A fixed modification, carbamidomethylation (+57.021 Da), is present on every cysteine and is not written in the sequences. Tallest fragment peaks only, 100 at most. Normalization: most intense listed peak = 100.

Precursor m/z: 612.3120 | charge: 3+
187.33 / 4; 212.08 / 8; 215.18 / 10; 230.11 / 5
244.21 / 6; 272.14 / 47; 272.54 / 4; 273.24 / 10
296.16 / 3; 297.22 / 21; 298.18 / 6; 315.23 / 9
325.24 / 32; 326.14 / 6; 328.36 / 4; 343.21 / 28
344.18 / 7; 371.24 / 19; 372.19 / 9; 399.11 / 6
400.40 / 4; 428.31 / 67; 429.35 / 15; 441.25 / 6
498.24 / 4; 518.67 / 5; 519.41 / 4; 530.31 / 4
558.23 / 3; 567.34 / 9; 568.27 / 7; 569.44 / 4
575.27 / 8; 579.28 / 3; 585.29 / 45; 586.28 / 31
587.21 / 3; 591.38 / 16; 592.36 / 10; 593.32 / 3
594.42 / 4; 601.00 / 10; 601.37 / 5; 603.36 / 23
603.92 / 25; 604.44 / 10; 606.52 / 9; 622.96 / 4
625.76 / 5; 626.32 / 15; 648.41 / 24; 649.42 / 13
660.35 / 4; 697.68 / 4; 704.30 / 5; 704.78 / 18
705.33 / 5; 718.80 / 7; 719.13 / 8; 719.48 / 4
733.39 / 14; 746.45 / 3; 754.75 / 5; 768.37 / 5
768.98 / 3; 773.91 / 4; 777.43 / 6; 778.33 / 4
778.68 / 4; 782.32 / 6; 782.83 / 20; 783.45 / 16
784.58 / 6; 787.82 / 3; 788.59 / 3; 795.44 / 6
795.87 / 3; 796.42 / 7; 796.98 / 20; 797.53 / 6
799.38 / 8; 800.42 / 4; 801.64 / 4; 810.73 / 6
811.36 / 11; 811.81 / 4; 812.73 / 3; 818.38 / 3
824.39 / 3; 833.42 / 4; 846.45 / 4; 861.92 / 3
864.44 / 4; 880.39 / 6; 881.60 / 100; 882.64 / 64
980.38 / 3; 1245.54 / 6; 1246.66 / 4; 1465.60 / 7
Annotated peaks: y(2) +PR (272.14), y(3) +V (371.24), y(4) +G (428.31), y(5) +Y (591.38), y(5)++ (296.16), y(6) +G (648.41), y(7) +E (777.43), y(8) +S (864.44), y(11)++ +LDG (575.27), y(15)++ (811.36), b(2) +TI (215.18), b(3) +I (328.36), b(7) (799.38), b(11)++ (594.42), b(12)++ +G (622.96), b(13)++ +Y (704.78), b(15)++ +GV (782.83), y(8)-H2O (846.45), b(5)-H2O (567.34), b(5) or b(11)-H2O++ (585.29), prec-H2O+++ (606.52), y(4) isotope (429.35), y(6) isotope (649.42), b(7) isotope (800.42)
What it could be: {"TIIAWTLDGSEGYGVPR": "very strong, 99%"}
Modifications: none
Molecular formula: C83H127N21O26
Mass error: -6.5 ppm

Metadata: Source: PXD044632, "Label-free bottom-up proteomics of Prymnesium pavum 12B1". Sample species: Prymnesium parvum. The sample: strain: 12B1; material: lyophilized cell pellet; extract: tryptic peptides (urea/SDS lysate). Proteins were digested with trypsin. Acquired on Orbitrap Fusion with CID. Expect fragment mass errors of up to 0.5 m/z.